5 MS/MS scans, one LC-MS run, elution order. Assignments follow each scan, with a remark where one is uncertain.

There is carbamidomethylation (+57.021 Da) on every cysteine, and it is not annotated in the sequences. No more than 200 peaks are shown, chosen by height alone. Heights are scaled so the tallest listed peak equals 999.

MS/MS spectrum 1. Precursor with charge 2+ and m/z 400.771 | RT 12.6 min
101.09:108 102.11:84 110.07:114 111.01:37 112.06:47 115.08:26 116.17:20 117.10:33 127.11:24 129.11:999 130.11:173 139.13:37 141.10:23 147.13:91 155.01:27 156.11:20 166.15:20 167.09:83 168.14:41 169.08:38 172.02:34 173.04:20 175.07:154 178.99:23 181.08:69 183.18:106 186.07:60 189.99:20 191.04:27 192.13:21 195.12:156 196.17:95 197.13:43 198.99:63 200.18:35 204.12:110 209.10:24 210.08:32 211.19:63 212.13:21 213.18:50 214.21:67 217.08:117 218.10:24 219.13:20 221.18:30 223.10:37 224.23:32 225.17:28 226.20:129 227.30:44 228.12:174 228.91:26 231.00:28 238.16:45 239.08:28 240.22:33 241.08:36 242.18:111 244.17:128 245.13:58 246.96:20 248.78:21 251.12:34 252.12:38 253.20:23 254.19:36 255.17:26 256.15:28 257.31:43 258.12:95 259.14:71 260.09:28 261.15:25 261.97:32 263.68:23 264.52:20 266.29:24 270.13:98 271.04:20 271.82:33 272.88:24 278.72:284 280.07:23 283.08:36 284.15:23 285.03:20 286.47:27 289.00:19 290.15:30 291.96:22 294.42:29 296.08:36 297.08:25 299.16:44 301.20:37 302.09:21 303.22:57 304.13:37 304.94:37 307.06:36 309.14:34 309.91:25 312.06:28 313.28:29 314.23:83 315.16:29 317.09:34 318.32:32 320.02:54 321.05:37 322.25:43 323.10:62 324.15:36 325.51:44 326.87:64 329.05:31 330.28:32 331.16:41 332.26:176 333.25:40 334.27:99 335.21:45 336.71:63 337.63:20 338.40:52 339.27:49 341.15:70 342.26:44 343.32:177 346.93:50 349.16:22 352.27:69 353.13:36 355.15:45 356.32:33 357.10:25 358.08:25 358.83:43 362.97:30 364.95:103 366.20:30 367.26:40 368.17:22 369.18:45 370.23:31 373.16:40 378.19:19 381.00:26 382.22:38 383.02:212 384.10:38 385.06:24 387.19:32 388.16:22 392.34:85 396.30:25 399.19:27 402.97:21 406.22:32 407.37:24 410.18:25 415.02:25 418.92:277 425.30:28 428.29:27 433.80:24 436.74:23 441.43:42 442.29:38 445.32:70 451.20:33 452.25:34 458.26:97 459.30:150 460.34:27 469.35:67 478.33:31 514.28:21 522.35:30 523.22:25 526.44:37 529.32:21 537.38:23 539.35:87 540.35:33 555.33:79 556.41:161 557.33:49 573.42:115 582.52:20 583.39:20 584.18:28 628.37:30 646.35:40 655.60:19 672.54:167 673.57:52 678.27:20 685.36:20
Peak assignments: 129.11 y_1-H2O, 332.26 y_3, 228.12 b_2, 672.54 y_6, 556.41 y_5-NH3, 573.42 y_5, 204.12 y_2, 101.09 a_1, 147.13 y_1, 314.23 y_3-H2O, 469.35 b_4, 211.19 b_2-NH3, 673.57 y_6 isotope, 557.33 y_5-NH3 isotope
Assignment: KVQIKGK (prob. 95%)
Mods: none
Theoretical neutral mass: 799.5280 Da
Bond coverage: 5 of 6
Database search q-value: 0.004
Protein: Non-histone chromosomal protein HMG-14 (Hmgn1, P18608)

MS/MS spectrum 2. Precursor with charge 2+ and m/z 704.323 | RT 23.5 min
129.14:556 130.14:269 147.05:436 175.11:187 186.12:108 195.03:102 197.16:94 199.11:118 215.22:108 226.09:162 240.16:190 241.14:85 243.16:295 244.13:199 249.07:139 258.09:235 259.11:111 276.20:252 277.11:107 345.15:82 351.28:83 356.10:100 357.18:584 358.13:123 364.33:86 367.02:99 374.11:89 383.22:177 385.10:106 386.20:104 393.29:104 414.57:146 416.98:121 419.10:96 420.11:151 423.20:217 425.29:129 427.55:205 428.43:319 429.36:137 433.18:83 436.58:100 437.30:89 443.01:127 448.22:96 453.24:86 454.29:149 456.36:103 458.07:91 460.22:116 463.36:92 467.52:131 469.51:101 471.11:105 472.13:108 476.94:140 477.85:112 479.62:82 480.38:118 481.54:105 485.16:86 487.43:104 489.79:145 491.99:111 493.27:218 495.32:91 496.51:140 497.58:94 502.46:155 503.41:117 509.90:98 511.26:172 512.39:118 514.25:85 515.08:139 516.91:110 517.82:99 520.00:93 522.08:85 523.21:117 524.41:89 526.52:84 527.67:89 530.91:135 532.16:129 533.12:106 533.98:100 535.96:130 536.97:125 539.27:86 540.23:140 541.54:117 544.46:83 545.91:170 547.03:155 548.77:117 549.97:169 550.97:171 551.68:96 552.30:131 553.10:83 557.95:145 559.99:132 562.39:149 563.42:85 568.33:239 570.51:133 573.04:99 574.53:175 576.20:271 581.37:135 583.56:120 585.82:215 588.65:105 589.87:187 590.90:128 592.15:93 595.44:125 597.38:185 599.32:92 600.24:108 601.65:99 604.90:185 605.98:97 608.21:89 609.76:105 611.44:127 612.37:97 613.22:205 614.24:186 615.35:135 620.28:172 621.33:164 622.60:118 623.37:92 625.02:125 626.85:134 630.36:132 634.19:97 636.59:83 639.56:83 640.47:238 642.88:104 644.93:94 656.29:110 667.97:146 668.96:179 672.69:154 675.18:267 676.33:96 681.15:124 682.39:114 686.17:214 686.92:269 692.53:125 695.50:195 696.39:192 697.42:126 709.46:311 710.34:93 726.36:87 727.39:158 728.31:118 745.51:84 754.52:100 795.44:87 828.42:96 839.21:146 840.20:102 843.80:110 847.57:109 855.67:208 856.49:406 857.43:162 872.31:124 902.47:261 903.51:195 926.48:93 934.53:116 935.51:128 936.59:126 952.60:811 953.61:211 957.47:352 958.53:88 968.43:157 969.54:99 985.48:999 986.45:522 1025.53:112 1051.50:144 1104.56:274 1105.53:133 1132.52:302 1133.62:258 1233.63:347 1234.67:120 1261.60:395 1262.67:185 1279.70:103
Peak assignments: no assignments
Assignment: none found

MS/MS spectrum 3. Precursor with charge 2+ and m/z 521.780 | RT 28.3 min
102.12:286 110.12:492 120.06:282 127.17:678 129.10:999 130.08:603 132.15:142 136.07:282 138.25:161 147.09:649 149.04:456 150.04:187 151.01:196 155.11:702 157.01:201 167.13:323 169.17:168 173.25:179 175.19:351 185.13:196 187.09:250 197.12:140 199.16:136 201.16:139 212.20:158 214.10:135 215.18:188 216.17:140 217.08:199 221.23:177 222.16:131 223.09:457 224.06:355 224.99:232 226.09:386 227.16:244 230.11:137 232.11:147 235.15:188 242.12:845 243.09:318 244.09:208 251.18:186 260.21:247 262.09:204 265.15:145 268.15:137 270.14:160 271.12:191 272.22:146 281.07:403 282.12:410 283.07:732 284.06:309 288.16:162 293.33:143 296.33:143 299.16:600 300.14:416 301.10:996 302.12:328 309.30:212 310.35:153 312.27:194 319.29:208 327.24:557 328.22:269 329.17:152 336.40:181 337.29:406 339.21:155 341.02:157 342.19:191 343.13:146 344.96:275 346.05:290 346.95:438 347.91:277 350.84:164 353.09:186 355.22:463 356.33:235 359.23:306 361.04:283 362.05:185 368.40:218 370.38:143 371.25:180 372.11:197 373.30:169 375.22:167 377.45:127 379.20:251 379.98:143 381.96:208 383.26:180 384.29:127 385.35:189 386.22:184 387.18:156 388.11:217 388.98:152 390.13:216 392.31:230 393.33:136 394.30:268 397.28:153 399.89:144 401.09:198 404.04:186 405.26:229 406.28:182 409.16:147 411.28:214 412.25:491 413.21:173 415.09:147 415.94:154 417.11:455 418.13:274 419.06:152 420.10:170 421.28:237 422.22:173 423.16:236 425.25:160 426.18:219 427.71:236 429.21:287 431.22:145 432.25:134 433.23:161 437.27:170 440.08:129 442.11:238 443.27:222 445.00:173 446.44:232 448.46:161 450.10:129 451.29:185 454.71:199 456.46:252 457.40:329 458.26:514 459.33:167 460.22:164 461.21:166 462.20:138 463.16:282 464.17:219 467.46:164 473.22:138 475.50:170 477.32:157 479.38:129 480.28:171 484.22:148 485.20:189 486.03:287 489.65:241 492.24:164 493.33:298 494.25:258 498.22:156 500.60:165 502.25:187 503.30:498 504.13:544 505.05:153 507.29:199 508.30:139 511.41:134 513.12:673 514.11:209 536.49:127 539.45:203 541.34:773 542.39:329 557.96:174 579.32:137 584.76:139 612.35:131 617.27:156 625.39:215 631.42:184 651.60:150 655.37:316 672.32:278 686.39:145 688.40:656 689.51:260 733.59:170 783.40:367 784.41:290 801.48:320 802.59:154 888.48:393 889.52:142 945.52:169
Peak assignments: 242.12 b_2, 541.34 b_5, 513.12 precursor-H2O^2, 688.40 y_6, 327.24 a_3, 355.22 b_3, 337.29 b_3-H2O, 175.19 y_1, 542.39 b_5 isotope, 801.48 y_7, 689.51 y_6 isotope, 502.25 y_4, 802.59 y_7 isotope, 214.10 a_2
Assignment: QIIDATPER (prob. 60%)

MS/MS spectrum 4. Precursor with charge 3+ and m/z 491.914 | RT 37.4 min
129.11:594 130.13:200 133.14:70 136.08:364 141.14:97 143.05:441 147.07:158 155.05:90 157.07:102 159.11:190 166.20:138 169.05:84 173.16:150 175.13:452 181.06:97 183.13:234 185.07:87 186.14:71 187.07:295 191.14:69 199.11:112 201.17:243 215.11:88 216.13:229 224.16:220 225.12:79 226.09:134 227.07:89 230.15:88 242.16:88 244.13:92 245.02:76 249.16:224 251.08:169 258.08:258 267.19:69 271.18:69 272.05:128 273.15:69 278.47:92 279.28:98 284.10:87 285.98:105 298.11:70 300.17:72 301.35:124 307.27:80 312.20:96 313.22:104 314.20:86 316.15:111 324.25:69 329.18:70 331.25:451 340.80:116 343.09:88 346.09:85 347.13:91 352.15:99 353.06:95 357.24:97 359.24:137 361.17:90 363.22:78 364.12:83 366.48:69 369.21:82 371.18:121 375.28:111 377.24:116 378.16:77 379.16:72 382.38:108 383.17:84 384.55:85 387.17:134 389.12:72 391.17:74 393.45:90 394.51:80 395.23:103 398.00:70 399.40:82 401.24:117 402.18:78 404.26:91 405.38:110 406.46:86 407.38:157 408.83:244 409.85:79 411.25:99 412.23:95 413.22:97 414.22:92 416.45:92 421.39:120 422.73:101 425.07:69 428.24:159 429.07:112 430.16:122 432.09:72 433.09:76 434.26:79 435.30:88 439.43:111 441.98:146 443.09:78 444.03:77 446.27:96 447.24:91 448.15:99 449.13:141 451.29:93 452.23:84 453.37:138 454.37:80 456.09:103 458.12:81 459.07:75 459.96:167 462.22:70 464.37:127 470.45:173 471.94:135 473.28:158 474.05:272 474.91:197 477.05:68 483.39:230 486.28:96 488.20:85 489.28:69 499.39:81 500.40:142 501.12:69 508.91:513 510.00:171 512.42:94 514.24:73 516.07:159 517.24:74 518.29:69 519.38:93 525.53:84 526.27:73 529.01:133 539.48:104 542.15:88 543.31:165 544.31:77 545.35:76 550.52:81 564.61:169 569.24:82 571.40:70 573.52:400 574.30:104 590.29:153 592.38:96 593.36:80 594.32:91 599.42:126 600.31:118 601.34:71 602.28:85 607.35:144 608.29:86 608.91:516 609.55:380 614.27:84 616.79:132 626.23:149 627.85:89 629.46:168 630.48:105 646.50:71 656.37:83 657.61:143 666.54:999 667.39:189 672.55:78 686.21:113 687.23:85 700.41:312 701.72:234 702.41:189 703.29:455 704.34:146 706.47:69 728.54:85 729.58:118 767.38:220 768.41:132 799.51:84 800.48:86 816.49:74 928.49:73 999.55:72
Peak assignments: no assignments
Assignment: not identified

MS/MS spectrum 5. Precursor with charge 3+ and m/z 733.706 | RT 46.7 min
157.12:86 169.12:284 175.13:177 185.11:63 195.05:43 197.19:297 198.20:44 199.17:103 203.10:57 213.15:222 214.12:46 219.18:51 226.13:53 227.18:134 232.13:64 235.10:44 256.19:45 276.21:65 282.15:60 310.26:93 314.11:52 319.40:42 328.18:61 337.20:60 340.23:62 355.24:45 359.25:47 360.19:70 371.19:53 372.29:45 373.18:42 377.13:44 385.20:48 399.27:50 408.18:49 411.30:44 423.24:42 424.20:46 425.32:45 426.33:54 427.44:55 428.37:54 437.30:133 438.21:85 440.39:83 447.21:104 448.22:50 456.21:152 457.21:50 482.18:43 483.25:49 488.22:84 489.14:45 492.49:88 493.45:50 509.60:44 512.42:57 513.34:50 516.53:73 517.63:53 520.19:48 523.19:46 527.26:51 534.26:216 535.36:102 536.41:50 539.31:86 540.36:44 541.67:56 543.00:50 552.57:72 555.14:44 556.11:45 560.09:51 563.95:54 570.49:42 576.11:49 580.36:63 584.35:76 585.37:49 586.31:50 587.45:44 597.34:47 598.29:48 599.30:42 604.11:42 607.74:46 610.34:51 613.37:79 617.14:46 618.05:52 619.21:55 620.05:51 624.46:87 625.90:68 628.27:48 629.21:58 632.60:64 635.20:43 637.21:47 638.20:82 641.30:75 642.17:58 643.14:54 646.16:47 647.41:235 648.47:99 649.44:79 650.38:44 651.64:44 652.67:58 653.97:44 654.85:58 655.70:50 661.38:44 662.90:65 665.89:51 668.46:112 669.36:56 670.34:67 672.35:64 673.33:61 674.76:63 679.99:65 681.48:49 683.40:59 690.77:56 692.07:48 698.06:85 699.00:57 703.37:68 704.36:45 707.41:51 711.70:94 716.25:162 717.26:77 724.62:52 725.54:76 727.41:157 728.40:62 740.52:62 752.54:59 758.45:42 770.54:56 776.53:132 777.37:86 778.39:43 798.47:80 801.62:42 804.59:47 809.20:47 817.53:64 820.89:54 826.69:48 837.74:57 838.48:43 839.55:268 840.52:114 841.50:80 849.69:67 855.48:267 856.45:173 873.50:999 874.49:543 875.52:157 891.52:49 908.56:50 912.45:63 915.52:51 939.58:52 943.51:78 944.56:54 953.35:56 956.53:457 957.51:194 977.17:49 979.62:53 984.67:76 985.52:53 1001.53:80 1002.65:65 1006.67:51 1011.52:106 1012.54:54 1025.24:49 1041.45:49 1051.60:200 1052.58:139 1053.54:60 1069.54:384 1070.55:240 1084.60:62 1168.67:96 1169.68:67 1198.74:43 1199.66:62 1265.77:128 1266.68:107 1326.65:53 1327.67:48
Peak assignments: 873.50 y_9, 874.49 y_9 isotope, 839.55 b_9, 855.48 y_9-H2O, 647.41 y_7, 534.26 y_6, 1051.60 b_11, 175.13 y_1, 1052.58 b_11 isotope, 437.30 y_9^2, 776.53 y_8, 840.52 b_9 isotope, 447.21 y_5, 535.36 y_6 isotope, 648.47 y_7 isotope, 777.37 y_8 isotope, 157.12 b_2, 1001.53 y_10, 580.36 b_6, 1326.65 b_13, 1327.67 b_13 isotope, 256.19 b_3, 1198.74 b_12
Assignment: VGVKPVGSDPDFQPELSGAGSR (prob. 99%)
Mods: none
Theoretical neutral mass: 2198.0968 Da
Bond coverage: 12 of 21
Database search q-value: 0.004
Protein: Thioredoxin-like protein 1 (Txnl1, Q8CDN6)

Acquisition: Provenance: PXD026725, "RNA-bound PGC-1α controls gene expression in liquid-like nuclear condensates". Organism: Mus musculus. The study asks how the C-terminal domain of the transcriptional coactivator PGC-1α binds RNA and assembles protein complexes in muscle cells. Recombinant His-tagged PGC-1α CTD was used to pull down interacting proteins from C2C12 myotube nuclear extracts, with or without RNase treatment, against no-bait controls; TMT proteomics was also performed. Enzyme used for proteolysis: trypsin. Fragment masses are of low resolution, good to about 0.5 m/z.